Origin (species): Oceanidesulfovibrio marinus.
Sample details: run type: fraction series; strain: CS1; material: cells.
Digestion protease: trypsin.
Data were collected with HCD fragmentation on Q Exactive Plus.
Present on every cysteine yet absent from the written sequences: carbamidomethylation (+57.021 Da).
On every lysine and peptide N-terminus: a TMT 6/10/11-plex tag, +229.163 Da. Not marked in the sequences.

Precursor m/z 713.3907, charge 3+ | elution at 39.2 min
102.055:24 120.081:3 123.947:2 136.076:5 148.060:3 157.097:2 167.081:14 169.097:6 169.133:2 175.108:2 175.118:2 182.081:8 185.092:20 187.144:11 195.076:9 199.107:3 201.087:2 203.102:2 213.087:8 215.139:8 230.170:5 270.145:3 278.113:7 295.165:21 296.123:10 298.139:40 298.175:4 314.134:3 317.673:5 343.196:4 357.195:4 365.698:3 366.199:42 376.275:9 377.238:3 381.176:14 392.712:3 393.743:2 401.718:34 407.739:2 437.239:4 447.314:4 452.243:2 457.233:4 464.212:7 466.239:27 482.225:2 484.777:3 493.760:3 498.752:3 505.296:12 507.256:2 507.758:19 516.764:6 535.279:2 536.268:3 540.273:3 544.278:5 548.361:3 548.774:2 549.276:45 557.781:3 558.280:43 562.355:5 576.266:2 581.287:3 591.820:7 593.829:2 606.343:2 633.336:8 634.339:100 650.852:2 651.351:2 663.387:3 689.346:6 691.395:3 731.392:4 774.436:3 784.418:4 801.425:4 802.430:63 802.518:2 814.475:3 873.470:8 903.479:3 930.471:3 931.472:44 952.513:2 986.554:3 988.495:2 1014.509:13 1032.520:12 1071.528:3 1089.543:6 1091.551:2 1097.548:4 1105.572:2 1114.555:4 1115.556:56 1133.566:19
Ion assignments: 376.275 y1, 562.355 y2, 691.395 y3, 952.513 y5, 814.475 b6, 407.739 b6++, 484.777 b8++, 593.829 b10++, 650.852 b11++, 102.055 imm. E, 120.081 imm. F, 230.170 whole tag, 651.351 b11++ M+1
Sequence: RGGSVQPGFANFEWK
Estimated confidence: 0.90
Elemental formula: C93[13C]8H150N24[15N]2O25; Share of listed intensity explained: 7%; Cleavages seen: 7 of 14; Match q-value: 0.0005; Source protein: Elongation factor G (fusA, A0A6P1ZPD8); Protein's organism: Oceanidesulfovibrio marinus; Observed mass: 2137.150 Da
Likely also present: ADCILAIGGGSSM[Oxidation]DTAK (3+), giving 447.314 y2, 548.361 y3, 576.266 b3, 663.387 y4, 689.346 b4, 802.430 b5, 873.470 b6, 986.554 b7